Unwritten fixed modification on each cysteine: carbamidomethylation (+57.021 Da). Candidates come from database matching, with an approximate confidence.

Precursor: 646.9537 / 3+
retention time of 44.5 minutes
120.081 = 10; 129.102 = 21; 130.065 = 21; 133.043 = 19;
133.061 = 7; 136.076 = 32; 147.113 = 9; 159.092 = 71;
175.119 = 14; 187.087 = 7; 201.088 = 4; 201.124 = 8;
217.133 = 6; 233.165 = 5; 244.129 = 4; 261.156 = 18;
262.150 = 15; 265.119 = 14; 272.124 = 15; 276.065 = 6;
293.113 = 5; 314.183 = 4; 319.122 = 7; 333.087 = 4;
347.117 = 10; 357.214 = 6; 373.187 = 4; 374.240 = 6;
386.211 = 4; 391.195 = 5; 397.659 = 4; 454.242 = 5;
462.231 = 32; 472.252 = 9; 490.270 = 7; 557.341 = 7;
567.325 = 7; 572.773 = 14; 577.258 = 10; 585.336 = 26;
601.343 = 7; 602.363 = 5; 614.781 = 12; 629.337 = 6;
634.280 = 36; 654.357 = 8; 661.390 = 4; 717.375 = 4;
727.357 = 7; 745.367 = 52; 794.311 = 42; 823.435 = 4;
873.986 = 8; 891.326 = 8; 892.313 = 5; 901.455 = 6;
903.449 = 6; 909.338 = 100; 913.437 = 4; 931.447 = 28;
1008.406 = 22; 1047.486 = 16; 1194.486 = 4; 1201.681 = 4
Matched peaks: {"175.119": "y1", "262.150": "y2", "391.195": "y3", "462.231": "y4", "577.258": "y5", "634.280": "y6", "794.311": "y7", "397.659": "y7++", "909.338": "y8", "1008.406": "y9", "1194.486": "y10", "314.183": "b3", "472.252": "b5", "585.336": "b6", "745.367": "b7", "373.187": "b7++", "931.447": "b8", "891.326": "y8-H2O", "892.313": "y8-NH3", "454.242": "b5-H2O", "567.325": "b6-H2O", "727.357": "b7-H2O", "913.437": "b8-H2O", "557.341": "a6", "717.375": "a7", "903.449": "a8", "201.088": "internal AE", "276.065": "internal DC", "319.122": "internal CW-CO", "333.087": "internal DCG", "347.117": "internal CW", "133.043": "immonium C(cam)", "159.092": "immonium W"}
Ranking:
#1 KGQGTICWVDCGDAESR, probability 0.99
Mods: only the fixed ones
Formula: C78H123N25O29S2
Error: +1.7 ppm
Bonds covered: 13 of 16
Protein match: Protein disulfide-isomerase A5 (PDIA5, Q14554)
Position in protein: 75-91
Residues whose order the peaks leave open: K1-Q3, G4-T5

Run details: Species sampled: Homo sapiens. Experimental condition: clinical group: histologically normal; time: fetal; material: liver; extract: basic reversed-phase peptide fractionation; method: basic reversed-phase fractionation, LTQ Orbitrap Elite; fraction: 30. Fragmentation | HCD.